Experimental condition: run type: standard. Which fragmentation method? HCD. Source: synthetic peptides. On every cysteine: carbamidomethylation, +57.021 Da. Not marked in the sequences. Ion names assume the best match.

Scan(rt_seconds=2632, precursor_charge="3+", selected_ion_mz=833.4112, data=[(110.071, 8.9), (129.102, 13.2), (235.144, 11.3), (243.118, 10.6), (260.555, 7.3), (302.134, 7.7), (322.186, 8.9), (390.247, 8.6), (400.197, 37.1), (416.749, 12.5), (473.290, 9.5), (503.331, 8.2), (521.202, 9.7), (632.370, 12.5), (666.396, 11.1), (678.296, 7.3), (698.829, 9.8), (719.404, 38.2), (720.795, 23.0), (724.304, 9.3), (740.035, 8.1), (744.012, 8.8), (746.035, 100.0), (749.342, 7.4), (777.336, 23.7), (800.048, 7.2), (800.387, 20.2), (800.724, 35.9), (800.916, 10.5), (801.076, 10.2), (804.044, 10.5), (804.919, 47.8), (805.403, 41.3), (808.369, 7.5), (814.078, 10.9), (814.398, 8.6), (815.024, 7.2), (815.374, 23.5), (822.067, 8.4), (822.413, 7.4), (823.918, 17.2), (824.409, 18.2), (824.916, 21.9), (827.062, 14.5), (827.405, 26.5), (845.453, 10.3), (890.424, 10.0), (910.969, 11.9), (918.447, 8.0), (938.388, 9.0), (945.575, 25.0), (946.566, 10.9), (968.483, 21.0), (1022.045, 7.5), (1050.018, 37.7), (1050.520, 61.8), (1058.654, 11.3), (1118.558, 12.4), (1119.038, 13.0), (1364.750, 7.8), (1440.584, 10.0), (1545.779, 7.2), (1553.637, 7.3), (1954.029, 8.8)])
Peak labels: 390.247 (y3); 503.331 (y4); 632.370 (y5); 719.404 (y6); 416.749 (y7++); 945.575 (y8); 473.290 (y8++); 1058.654 (y9); 845.453 (y15++); 910.969 (y16++); 968.483 (y17++); 1050.018 (y18++); 1118.558 (y19++); 746.035 (y19+++); 800.387 (y20+++); 400.197 (b3); 678.296 (b5); 938.388 (b7); 1440.584 (b12); 720.795 (b12++); 1553.637 (b13); 777.336 (b13++); 890.424 (b15++); 1119.038 (b19++); 235.144 (a2); 827.405 (parent-H2O+++); 110.071 (H immonium); 800.724 (y20+++ M+1); 1050.520 (y18++ M+1)
First choice: VYHYDMETESGQLLLSELKSR
Certainty: very high
Monoisotopic mass: 2497.2159 Da | Residues the ladder does not order: T8-Q12, S20-R21